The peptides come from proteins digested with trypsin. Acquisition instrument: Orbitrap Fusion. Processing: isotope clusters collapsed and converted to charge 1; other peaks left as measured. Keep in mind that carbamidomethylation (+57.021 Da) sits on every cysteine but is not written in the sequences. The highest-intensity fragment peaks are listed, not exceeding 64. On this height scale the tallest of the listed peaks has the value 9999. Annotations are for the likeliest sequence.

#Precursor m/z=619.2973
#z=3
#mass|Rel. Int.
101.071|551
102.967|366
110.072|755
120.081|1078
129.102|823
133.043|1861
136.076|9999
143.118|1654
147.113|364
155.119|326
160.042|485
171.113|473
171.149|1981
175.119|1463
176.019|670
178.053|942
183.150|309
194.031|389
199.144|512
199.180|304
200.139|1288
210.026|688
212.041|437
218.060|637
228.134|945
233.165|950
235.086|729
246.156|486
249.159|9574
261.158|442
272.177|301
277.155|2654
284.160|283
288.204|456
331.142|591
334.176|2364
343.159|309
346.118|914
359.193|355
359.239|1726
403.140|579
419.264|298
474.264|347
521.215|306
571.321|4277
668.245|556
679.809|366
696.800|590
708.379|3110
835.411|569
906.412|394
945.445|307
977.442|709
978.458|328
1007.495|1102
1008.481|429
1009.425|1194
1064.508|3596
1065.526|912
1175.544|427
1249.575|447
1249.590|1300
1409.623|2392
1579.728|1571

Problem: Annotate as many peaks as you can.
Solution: 175.119 -> y1 +R, 246.156 -> y2 +A, 359.239 -> y3 +L, 474.264 -> y4 +D, 571.321 -> y5 +P, 708.379 -> y6 +H, 1007.495 -> y9 +PSD, 1064.508 -> y10 +G, 1249.590 -> y12 +GQ, 1409.623 -> y13 +C, 1579.728 -> y15 +GI, 277.155 -> b2 +YI, 334.176 -> b3 +G, 1175.544 -> y11-NH3, 696.800 -> y13-NH3(2+), 249.159 -> a2, 143.118 -> internal-IG-CO, 171.113 -> internal-IG, 218.060 -> internal-CG, 331.142 -> internal-GIC, 346.118 -> internal-CGQ, 403.140 -> internal-CGQG, 101.071 -> imm. Q, 110.072 -> imm. H, 133.043 -> imm. C(cam), 136.076 -> imm. Y

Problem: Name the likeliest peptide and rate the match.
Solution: {"YIGICGQGPSDHPDLAR": "firm, 99%"}

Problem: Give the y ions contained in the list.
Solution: y1, y2, y3, y4, y5, y6, y9, y10, y12, y13 and y15.